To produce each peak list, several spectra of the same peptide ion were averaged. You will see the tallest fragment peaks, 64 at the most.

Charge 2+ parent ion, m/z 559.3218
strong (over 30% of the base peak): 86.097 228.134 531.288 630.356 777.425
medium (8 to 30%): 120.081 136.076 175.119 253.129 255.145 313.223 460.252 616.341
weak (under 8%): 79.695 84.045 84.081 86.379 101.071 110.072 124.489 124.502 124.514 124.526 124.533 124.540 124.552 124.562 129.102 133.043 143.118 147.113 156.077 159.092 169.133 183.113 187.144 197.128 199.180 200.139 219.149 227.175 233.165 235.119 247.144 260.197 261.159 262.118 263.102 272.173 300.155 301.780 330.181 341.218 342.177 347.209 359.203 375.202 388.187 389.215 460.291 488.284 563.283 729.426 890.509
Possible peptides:
1. GGLIFVATSPR, probability 99%
Elemental formula: C51H84N14O14 | Share of listed intensity explained: 69% | Backbone bonds with an ion: 8 of 10 | Protein: Tryptophan biosynthesis protein TrpCF (trpC, P00909) | Location: 280-290 | Organism: Escherichia coli
Assignments: 86.097 (imm(L/I)), 120.081 (imm(F)), 175.119 (y1), 199.180 (LI-CO internal), 200.139 (a3), 219.149 (FV-CO internal), 227.175 (LI internal), 228.134 (b3), 233.165 (IF-CO internal), 247.144 (FV internal), 255.145 (y2-NH3), 261.159 (IF internal), 272.173 (y2), 313.223 (a4), 341.218 (b4), 342.177 (y3-NH3), 359.203 (y3), 389.215 (y7^2), 460.252 (y4), 460.291 (a5), 488.284 (b5), 531.288 (y5), 630.356 (y6), 777.425 (y7), 890.509 (y8)

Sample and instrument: The sample comes from Escherichia coli. Which fragmentation method? HCD.